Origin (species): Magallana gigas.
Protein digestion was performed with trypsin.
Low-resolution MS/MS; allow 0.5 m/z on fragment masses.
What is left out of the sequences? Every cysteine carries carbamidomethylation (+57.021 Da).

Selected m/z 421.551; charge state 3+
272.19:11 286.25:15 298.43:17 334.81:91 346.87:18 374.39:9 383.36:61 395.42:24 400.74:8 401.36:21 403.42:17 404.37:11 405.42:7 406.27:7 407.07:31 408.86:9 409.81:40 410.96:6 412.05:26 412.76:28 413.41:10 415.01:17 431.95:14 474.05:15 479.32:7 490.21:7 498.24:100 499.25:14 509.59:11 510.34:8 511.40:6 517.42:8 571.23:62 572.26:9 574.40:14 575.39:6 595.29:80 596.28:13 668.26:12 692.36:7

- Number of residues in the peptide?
  The peptide has 11 residues.

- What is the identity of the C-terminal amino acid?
  Arginine, written R.

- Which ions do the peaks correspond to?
  y4 at 498.24 | y5 at 595.29 | y5++ at 298.43 | y6 at 692.36 | y6++ at 346.87 | y7++ at 395.42 | b5 at 571.23 | b5++ at 286.25 | b6 at 668.26 | b6++ at 334.81 | b7++ at 383.36 | b8++ at 431.95 | y4 isotope at 499.25 | b5 isotope at 572.26 | y5 isotope at 596.28

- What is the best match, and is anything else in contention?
  KEDTPPPPPER
Posterior probability: 99%
Competing matches: none found

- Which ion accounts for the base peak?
  The peak at m/z 498.24 is the ion y4, which here means the last 4 residues (PPER), charge 1+.

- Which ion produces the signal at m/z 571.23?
  The peak at m/z 571.23 comes from b5, that is, the first 5 residues (KEDTP), charge 1+.

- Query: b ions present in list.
  b5, b6, b7 and b8.

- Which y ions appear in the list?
  y4, y5, y6 and y7.